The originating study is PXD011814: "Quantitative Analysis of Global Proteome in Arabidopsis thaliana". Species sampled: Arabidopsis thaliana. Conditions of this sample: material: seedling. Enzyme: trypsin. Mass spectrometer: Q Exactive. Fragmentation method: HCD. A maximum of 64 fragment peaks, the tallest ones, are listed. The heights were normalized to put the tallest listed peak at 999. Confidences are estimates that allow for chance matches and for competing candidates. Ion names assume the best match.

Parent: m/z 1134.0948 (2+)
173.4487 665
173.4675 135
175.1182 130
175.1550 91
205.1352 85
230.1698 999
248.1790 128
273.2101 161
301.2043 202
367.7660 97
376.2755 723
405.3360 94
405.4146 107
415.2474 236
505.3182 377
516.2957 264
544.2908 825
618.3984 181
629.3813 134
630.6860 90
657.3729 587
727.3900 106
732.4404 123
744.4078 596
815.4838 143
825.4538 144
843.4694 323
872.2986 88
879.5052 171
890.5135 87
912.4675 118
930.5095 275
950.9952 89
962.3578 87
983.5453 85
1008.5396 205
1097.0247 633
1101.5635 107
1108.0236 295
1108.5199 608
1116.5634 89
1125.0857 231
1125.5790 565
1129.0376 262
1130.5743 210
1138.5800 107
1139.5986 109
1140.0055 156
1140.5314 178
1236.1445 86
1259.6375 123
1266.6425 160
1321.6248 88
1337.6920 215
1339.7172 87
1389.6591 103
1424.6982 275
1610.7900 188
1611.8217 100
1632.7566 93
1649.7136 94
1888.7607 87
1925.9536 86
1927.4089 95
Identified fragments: 376.28 y1 +K[+229.1629], 505.32 y2 +E, 618.40 y3 +I, 732.44 y4 +N, 879.51 y5 +F, 1008.54 y6 +E, 1266.64 y8 +EE, 1337.69 y9 +A, 1424.70 y10 +S, 1610.79 y12 +SV, 301.20 b1 +[+229.1629]-A, 415.25 b2 +N, 544.29 b3 +E, 657.37 b4 +I, 744.41 b5 +S, 843.47 b6 +V, 930.51 b7 +S, 1130.57 b9 +AE, 1259.64 b10 +E, 727.39 b5-NH3, 825.45 b6-H2O, 983.55 b8-H2O, 1632.76 b13-NH3, 273.21 a1, 516.30 a3, 629.38 a4, 1125.09 precursor-H2O²⁺, 1125.58 precursor-NH3²⁺, 230.17 intact tag
Match: [+229.1629]-ANEISVSAEEEFNIEK[+229.1629] [high]
Modifications: a TMT 6/10/11-plex tag on the N-terminus and a TMT 6/10/11-plex tag on K16; Molecular formula: C93[13C]8H161N21[15N]2O35; Theoretical neutral mass: 2266.1735 Da; Explained intensity: 61%; Backbone bonds with an ion: 15 of 15; Measured neutral mass: 2266.175 Da